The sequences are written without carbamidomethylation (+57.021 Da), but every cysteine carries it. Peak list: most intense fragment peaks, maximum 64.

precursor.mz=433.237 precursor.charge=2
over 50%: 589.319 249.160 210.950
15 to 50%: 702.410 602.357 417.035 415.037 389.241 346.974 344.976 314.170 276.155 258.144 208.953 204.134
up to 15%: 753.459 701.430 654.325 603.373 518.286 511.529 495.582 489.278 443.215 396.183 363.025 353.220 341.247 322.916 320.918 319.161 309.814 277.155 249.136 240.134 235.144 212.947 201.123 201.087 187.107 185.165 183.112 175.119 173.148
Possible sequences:
#1 YIAELEK	99%
Theoretical neutral mass: 864.4593 Da
Bonds covered: 5 of 6
Source protein: HdrB1 (hdrB1, A0A193BL08)
Residues: 398-404
Organism: Aquifex aeolicus
Order not shown by the fragments: E6-K7
Marked peaks:
mz,ion
589.319,y5
249.160,a2
702.410,y6
389.241,y3
276.155,y2
314.170,IAE internal
258.144,y2-H2O
277.155,b2
443.215,AELE internal
518.286,y4

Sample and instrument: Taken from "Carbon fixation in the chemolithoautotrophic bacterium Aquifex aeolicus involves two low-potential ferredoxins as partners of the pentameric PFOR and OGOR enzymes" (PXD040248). The biological source of the sample is Aquifex aeolicus. The proteins were cleaved with trypsin. For these measurements the instrument was Q Exactive and fragmentation was done by HCD.